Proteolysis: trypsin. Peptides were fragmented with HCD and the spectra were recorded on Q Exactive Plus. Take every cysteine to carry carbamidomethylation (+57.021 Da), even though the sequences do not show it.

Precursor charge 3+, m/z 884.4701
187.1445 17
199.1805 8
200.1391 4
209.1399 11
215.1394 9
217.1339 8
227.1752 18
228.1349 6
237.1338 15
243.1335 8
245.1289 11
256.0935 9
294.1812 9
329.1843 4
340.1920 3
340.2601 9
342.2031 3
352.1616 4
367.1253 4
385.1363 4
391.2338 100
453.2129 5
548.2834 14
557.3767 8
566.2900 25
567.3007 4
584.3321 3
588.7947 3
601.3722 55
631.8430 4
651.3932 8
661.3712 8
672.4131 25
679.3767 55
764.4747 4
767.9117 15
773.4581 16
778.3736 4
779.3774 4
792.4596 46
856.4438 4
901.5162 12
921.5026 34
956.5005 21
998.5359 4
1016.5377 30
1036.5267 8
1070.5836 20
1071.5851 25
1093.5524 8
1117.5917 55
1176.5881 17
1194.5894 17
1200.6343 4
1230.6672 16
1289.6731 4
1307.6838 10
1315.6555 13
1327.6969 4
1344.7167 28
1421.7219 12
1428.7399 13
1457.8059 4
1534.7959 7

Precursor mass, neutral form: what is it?
2650.388 Da, i.e. (m/z − 1.00728) × 3.

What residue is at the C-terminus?
Lysine [K].

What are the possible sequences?
HVDTILLEN[Deamidated]GTLNLTDQTAPLPFK
Posterior probability: 0.99

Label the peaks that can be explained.
internal TI-CO: 187.1445
internal IL-CO: 199.1805
internal LN-CO: 200.1391
a2: 209.1399
internal TI: 215.1394
internal PF-CO: 217.1339
internal IL: 227.1752
internal LN: 228.1349
b2: 237.1338
internal LE: 243.1335
internal PF: 245.1289
y2: 294.1812
internal TLN: 329.1843
b6 2+: 340.1920
internal ILL: 340.2601
b3: 352.1616
y3: 391.2338
b4: 453.2129
b5-H2O: 548.2834
b5: 566.2900
b11-H2O 2+: 588.7947
y5: 601.3722
b6-H2O: 661.3712
y6: 672.4131
b6: 679.3767
b14 2+: 767.9117
y7: 773.4581
b7: 792.4596
y8: 901.5162
b8: 921.5026
y9-H2O: 998.5359
y9: 1016.5377
b9: 1036.5267
b10: 1093.5524
y10: 1117.5917
b11-H2O: 1176.5881
b11: 1194.5894
y11: 1230.6672
b12-H2O: 1289.6731
b12: 1307.6838
y12-NH3: 1327.6969
y12: 1344.7167
b13: 1421.7219
y13: 1457.8059
b14: 1534.7959

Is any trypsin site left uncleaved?
None.